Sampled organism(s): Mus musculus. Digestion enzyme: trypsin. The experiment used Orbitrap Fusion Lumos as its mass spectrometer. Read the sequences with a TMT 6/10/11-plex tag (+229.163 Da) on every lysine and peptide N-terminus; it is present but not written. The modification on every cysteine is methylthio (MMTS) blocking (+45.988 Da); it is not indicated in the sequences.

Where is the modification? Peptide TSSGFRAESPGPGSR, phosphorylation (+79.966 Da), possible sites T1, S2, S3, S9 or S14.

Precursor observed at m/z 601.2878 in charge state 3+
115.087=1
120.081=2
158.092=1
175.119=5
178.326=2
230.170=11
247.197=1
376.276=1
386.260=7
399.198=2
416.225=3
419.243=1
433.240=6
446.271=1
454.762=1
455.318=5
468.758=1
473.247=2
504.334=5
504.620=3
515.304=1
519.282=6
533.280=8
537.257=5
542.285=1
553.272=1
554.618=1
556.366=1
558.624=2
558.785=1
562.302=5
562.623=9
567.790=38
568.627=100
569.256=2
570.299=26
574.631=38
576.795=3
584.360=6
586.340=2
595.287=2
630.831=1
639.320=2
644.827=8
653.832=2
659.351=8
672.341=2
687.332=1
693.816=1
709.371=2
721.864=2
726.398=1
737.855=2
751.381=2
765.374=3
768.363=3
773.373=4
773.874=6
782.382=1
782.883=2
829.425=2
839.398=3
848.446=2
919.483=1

The ion evidence from y4 at 416.225, y5 at 473.247 and y6 at 570.299 matches a modified S9 and not a modification on S14. b6^2 at 433.240, b8^2 at 533.280 and b4 at 562.302 can be explained by S9 but not by S3. A modification at S9 accounts for b6^2 at 433.240, b8^2 at 533.280 and b4 at 562.302, whereas one at S2 does not. With the modification at S9, the peptide reads TSSGFRAES[Phospho]PGPGSR.

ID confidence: 0.99
Identified fragments:
mz,ion
120.081,Imm-F
158.092,y1-17
175.119,y1
230.170,tag ion
399.198,y4-17
416.225,y4
433.240,b6^2
468.758,b7^2
473.247,y5
533.280,b8^2
553.272,y6-17
562.302,b4
567.790,b9-98^2
568.627,parent-98^3
570.299,y6
595.287,parent-18^3
639.320,y7-98
644.827,b11-98^2
687.332,y14-98^2
693.816,b11^2
709.371,b5
721.864,b13-98^2
765.374,b14-98^2
768.363,y8-98
839.398,y9-98
848.446,b6-17
919.483,b7-17